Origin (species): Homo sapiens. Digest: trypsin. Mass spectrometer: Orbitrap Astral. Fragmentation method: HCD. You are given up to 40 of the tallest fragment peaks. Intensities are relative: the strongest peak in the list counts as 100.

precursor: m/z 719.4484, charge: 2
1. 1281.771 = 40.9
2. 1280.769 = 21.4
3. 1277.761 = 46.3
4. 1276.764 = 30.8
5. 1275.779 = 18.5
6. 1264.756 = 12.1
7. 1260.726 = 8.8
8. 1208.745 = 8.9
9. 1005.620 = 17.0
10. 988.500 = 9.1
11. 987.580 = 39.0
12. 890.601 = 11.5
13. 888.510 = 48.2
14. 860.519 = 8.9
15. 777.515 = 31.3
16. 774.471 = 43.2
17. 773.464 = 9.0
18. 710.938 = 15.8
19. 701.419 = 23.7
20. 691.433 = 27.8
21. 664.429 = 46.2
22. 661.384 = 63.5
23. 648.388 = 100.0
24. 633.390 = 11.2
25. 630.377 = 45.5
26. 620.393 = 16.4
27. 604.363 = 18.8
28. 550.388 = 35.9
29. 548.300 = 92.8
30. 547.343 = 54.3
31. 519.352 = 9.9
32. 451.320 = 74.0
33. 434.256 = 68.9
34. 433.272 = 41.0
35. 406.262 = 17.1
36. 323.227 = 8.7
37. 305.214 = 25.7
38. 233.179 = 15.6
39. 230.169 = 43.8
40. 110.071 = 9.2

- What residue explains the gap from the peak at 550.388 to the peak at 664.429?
  The observed gap, 114.041, agrees with the residue mass of asparagine (N), 114.043.

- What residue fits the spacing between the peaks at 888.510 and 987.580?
  Taking the difference yields 99.070, in agreement with valine (V), residue mass 99.068.

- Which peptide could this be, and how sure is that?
  1. [TMTpro]-QDLLNVK[TMTpro]	0.99

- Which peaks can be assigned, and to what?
  451.320  y1 +K[TMTpro]
550.388  y2 +V
664.429  y3 +N
777.515  y4 +L
890.601  y5 +L
1005.620  y6 +D
433.272  b1 +[TMTpro]-Q
548.300  b2 +D
661.384  b3 +L
774.471  b4 +L
888.510  b5 +N
987.580  b6 +V
633.390  a3
860.519  a5
710.938  precursor-NH3++
305.214  intact tag

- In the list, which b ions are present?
  b1, b2, b3, b4, b5 and b6.

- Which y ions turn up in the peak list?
  y1, y2, y3, y4, y5 and y6.

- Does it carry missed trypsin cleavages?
  Count: 0.

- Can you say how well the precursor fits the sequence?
  The error is -1.8 ppm relative to the theoretical m/z of 719.4497.